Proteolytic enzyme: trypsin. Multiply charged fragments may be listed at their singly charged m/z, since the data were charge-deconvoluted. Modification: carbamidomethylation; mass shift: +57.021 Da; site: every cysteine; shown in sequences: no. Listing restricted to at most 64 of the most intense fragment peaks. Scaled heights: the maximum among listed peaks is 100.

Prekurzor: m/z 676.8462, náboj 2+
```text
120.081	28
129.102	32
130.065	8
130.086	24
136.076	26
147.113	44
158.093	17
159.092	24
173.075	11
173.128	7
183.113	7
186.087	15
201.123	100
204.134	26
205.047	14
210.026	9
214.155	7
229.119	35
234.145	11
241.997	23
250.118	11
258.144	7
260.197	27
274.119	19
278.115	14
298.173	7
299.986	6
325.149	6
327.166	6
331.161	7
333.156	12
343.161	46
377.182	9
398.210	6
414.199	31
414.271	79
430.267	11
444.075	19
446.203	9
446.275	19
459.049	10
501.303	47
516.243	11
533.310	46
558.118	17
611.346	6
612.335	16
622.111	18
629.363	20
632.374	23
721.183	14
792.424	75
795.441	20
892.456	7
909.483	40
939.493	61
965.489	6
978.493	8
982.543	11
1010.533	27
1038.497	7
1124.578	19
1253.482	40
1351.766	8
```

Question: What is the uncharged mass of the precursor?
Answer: Subtract 1.00728 from the m/z and multiply the result by 2: 1351.678 Da.

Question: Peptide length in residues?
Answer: The peptide has 12 residues.

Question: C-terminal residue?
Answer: K (lysine).

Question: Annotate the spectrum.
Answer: 120.081 Imm-F; 129.102 y1-H2O; 130.086 y1-NH3; 136.076 Imm-Y; 147.113 y1; 158.093 int. NA-CO; 186.087 int. NA; 201.123 a2; 204.134 y2; 229.119 b2; 298.173 int. SPL; 325.149 b3-H2O; 333.156 int. NAF; 343.161 b3; 414.199 b4; 414.271 y4; 501.303 y5; 611.346 y6-H2O; 612.335 y6-NH3; 629.363 y6; 792.424 y7; 939.493 y8; 1010.533 y9; 1124.578 y10

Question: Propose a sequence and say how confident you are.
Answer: DLNAFYQSPLGK
Estimated confidence: 99%

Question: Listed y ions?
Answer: y1, y2, y4, y5, y6, y7, y8, y9 and y10.

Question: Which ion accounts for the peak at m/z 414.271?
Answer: The signal at m/z 414.271 is annotated y4: the last 4 residues (PLGK), charge 1+.